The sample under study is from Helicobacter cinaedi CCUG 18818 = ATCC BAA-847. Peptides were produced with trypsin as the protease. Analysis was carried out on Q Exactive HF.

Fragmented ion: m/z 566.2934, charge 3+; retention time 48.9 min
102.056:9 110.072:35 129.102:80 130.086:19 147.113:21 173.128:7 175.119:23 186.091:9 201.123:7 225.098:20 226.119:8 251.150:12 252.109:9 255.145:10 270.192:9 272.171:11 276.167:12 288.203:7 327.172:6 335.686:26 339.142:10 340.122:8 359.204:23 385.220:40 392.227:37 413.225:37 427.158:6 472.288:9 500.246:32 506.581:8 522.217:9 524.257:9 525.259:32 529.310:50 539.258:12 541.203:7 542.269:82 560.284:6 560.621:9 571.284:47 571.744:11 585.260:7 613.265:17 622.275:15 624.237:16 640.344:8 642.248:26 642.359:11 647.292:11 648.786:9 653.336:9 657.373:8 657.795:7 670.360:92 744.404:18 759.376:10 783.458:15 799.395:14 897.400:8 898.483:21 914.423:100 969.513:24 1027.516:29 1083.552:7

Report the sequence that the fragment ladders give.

Precursor record: m/z 566.2934 | charge 3+ | neutral mass 1695.858 Da.

In the y series, reading runs from the C-terminus and begins at water plus a proton (19.018):
y1 175.119: +156.101 = R
y2 276.167: +101.048 = T
y3 413.225: +137.058 = H
y4 542.269: +129.044 = E
y 898.483: +356.214 = an unassigned stretch
How far from the last y ion to MH+? 798.38 = an unassigned stretch

b ladder (N-terminus first), start = proton (1.007):
b2 270.192: +269.185 = possibly L/I + R
b3 385.220: +115.028 = a gap consistent with D
b4 500.246: +115.026 = D
b5 571.284: +71.038 = A
b7 799.395: +228.111 = possibly D + L/I, or E + V, or M + P
b8 914.423: +115.028 = D
b9 1027.516: +113.093 = L/I

The complement of y 542.269 lies 128.09 from b 1027.516: K

Together the steps give [269.185 Da][115.028 Da]DA[228.111 Da]DLKEHTR, with each open stretch written as its mass. Mass does not tell L from I, so L stands for either.

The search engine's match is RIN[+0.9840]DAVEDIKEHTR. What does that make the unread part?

RI accounts for the 269.185 gap (calc. 269.185).
N[+0.9840] accounts for the 115.028 gap (calc. 115.027).
VE accounts for the 228.111 gap (calc. 228.111).
Whole peptide: calculated 1695.854 Da, measured 1695.858.

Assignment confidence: almost certain, 99%
Matched peaks:
102.056  Imm-E
110.072  Imm-H
175.119  y1
270.192  b2
276.167  y2
385.220  b3
392.227  y6^2
413.225  y3
500.246  b4
524.257  y4-18
542.269  y4
560.284  precursor-18^3
560.621  precursor-17^3
571.284  b5
799.395  b7
897.400  b8-17
898.483  y7
914.423  b8
1027.516  b9